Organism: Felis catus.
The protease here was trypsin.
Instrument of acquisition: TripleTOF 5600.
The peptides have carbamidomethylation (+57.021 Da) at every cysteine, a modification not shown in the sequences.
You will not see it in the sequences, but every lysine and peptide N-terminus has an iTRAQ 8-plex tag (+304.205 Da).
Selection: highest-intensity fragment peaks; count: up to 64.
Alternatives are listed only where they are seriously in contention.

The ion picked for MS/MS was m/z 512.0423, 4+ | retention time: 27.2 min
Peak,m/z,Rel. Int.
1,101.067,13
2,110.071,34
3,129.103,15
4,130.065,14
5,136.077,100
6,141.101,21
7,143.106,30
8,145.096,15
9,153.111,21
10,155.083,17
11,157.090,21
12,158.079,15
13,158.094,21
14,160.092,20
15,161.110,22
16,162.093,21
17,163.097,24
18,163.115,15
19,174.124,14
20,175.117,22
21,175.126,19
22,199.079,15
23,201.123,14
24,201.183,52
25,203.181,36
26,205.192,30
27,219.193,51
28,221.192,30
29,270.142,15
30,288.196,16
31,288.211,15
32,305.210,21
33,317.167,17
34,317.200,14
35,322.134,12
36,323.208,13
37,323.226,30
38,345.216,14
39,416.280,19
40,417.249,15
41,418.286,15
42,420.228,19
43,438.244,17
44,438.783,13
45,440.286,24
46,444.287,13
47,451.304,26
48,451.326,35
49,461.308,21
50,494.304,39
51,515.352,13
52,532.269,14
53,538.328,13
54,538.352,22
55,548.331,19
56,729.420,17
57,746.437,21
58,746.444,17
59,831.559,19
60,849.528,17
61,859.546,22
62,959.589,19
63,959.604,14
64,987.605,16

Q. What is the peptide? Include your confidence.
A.
* RVEGIQYEDISK [near certain, 99%]

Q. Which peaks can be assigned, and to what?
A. 136.077 (immonium Y) | 345.216 (b3++) | 451.326 (y1+) | 461.308 (b1+) | 494.304 (b6++) | 538.352 (y2+) | 729.420 (b4-NH3+) | 746.444 (b4+) | 859.546 (b5+) | 959.604 (a6+) | 987.605 (b6+)

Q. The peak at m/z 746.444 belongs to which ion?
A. The ion at m/z 746.444 is b4+, corresponding to the first 4 residues (RVEG), charge 1+.